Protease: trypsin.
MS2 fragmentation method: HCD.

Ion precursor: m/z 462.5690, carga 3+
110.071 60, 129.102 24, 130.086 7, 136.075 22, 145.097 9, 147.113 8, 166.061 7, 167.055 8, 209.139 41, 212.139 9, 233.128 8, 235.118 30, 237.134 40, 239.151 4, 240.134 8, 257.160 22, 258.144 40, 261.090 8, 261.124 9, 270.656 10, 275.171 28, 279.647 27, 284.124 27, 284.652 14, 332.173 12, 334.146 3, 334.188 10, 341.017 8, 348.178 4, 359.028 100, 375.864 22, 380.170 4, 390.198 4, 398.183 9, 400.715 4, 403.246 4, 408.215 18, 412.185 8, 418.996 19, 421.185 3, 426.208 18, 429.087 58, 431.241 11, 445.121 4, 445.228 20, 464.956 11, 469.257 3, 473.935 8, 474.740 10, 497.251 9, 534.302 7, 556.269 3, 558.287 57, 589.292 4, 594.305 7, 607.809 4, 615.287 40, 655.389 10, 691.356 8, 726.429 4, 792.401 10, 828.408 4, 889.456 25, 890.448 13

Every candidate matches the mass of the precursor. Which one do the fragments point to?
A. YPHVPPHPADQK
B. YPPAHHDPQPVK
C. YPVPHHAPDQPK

Answer: A

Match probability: 99%
Peak labels:
110.071  immonium H
129.102  y(1)-H2O
130.086  y(1)-NH3
136.075  immonium Y
147.113  y(1)
233.128  a(2)
257.160  y(2)-H2O
258.144  y(2)-NH3
261.124  b(2)
275.171  y(2)
279.647  y(5)++
284.124  internal-PAD
332.173  internal-PPH
334.188  internal-PHV
348.178  y(6)++
375.864  y(10)+++
380.170  b(3)-H2O
390.198  y(3)
398.183  b(3)
408.215  y(11)+++
412.185  internal-PADQ
421.185  internal-HPAD
431.241  internal-PHVP
445.228  y(8)++
469.257  a(4)
497.251  b(4)
556.269  b(10)++
558.287  y(5)
594.305  b(5)
615.287  internal-PPHPAD
691.356  b(6)
792.401  y(7)
828.408  b(7)
889.456  y(8)